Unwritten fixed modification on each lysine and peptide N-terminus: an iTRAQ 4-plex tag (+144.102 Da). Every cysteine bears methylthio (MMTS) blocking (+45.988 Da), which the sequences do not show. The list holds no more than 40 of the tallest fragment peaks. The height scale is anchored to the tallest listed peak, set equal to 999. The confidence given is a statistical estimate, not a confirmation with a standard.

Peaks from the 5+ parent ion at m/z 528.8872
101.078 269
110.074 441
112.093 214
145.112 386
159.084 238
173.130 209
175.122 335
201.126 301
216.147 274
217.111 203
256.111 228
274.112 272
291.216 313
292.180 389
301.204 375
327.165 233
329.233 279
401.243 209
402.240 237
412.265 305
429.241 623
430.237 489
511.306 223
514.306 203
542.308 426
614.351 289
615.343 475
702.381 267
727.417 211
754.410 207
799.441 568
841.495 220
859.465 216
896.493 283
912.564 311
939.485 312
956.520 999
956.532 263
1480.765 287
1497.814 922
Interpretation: FHLQTGDTVSGQIRPPKEGER
Confidence in the match: very likely, 90%
Molecular formula: C109[13C]6H186N34[15N]2O35
Calculated monoisotopic mass: 2639.4023 Da
Share of listed intensity explained: 33%
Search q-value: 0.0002
Protein: Transcription termination factor Rho (rho, A0A2W1K5R8)
Organism: Acidithiobacillus ferrooxidans
Stretches of unproven order: L3-V9, S10-R14, P16-E20
Fragment matches:
101.078 269 n/a
110.074 441 H immonium
112.093 214 n/a
145.112 386 n/a
159.084 238 n/a
173.130 209 n/a
175.122 335 y1
201.126 301 n/a
216.147 274 n/a
217.111 203 n/a
256.111 228 n/a
274.112 272 n/a
291.216 313 n/a
292.180 389 b1
301.204 375 n/a
327.165 233 n/a
329.233 279 n/a
401.243 209 a2
402.240 237 n/a
412.265 305 n/a
429.241 623 b2
430.237 489 y6++
511.306 223 n/a
514.306 203 n/a
542.308 426 n/a
614.351 289 n/a
615.343 475 n/a
702.381 267 n/a
727.417 211 n/a
754.410 207 b5-NH3
799.441 568 n/a
841.495 220 n/a
859.465 216 y6
896.493 283 n/a
912.564 311 n/a
939.485 312 y7-NH3
956.520 999 n/a
956.532 263 y7
1480.765 287 n/a
1497.814 922 y12

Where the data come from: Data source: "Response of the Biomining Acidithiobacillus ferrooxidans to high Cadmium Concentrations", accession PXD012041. The sample is from Acidithiobacillus ferrooxidans ATCC 53993. Recorded for this sample: strain: ATCC 53993; material: cells; itraq mix: control (114), adapted to 100 mM CdSO4 (115), 60 min shock in 75 mM CdSO4 (116). The proteins underwent trypsin digestion. Data were collected on TripleTOF 5600.